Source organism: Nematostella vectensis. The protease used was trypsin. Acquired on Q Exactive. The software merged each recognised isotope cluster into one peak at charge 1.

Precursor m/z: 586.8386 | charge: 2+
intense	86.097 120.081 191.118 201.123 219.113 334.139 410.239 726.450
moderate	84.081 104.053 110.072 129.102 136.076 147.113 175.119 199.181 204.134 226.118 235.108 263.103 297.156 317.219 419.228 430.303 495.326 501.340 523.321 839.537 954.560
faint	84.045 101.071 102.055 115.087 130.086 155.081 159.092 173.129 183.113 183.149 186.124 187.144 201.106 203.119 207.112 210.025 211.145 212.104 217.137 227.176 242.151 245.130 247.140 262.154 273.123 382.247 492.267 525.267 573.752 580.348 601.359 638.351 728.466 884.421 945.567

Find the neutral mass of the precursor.
Neutral mass = 2 × (m/z − 1.00728) = 1171.663 Da.

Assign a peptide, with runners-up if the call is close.
AFDIPQALLGK (confidence 0.99)

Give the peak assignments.
147.113 [y1] | 204.134 [y2] | 317.219 [y3] | 430.303 [y4] | 501.340 [y5] | 726.450 [y7] | 839.537 [y8] | 954.560 [y9] | 219.113 [b2] | 334.139 [b3] | 129.102 [y1-H2O] | 130.086 [y1-NH3] | 186.124 [y2-H2O] | 191.118 [a2] | 183.149 [internal-IP-CO] | 199.181 [internal-LL-CO] | 211.145 [internal-IP] | 226.118 [internal-PQ] | 227.176 [internal-LL] | 235.108 [internal-FD-CO] | 263.103 [internal-FD] | 297.156 [internal-PQA] | 410.239 [internal-IPQA] | 523.321 [internal-PQALL] | 580.348 [internal-PQALLG] | 84.045 [Q-NH3 immonium] | 84.081 [K-NH3 immonium] | 86.097 [L/I immonium] | 101.071 [Q immonium] | 120.081 [F immonium]

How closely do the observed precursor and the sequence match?
Computed m/z 586.8373, giving +2.2 ppm error.

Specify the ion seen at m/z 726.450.
The ion y7 accounts for m/z 726.450: the last 7 residues (PQALLGK), charge 1+.